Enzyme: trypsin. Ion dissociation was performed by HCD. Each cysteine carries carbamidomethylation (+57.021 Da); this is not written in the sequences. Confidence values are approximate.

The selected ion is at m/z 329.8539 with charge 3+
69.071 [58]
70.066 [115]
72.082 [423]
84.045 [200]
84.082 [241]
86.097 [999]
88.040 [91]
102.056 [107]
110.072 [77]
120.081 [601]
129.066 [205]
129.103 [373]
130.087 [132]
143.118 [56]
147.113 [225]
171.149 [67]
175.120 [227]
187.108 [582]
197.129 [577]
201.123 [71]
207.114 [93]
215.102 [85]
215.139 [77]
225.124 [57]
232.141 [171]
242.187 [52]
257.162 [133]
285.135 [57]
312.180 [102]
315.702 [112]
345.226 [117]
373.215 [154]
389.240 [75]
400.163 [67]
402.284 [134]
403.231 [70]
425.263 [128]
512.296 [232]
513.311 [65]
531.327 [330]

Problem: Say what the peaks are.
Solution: 72.082 = immonium V; 84.045 = immonium E-18; 84.082 = immonium K-17; 86.097 = immonium L/I; 88.040 = immonium D; 102.056 = a(1); 129.103 = y(1)-18; 130.087 = y(1)-17; 147.113 = y(1); 215.139 = a(2); 225.124 = b(2)-18; 257.162 = y(4)-18^2; 315.702 = y(5)^2; 373.215 = y(6)^2; 402.284 = y(3); 513.311 = y(4)-18; 531.327 = y(4)

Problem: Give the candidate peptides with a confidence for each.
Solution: EIDVEVRK, confident

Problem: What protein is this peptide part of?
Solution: Pyruvate dehydrogenase E1 component subunit alpha, somatic form, mitochondrial (PDHA1, P08559), residues 337 to 344.

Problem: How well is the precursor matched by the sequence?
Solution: Error in ppm: +0.2 (calculated m/z 329.8538).

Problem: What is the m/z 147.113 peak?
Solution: The identity of the m/z 147.113 peak is y(1): the last residue (K), charge 1+.